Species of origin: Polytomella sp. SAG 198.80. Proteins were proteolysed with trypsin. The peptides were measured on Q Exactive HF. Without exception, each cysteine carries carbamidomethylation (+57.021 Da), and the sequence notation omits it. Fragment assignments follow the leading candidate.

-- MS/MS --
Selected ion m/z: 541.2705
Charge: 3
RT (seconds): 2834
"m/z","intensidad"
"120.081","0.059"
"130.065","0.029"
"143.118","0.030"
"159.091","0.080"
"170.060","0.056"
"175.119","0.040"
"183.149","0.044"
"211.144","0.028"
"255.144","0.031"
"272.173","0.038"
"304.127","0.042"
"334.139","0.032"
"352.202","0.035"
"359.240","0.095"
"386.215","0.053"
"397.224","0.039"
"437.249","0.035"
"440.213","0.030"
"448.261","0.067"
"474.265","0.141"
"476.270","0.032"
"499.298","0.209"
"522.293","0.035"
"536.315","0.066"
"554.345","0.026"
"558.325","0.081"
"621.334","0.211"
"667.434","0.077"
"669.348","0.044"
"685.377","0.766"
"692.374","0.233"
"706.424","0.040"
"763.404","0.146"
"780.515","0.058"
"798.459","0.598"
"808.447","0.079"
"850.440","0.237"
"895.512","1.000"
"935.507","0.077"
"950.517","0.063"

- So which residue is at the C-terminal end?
  Arginine (R).

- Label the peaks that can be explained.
  y1 +R = 175.12, y3 +AI = 359.24, y4 +D = 474.27, y5 +F = 621.33, y6 +A = 692.37, y7 +A = 763.40, y8 +S = 850.44, a2 = 143.12, internal AFD = 334.14, immonium F = 120.08, immonium W = 159.09

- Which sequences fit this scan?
  GLENATWSAAFDAIR 99%

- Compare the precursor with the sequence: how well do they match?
  We calculate m/z 541.2705, so the error is 0.0 ppm.

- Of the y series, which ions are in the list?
  y1, y3, y4, y5, y6, y7 and y8.

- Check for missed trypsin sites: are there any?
  Zero.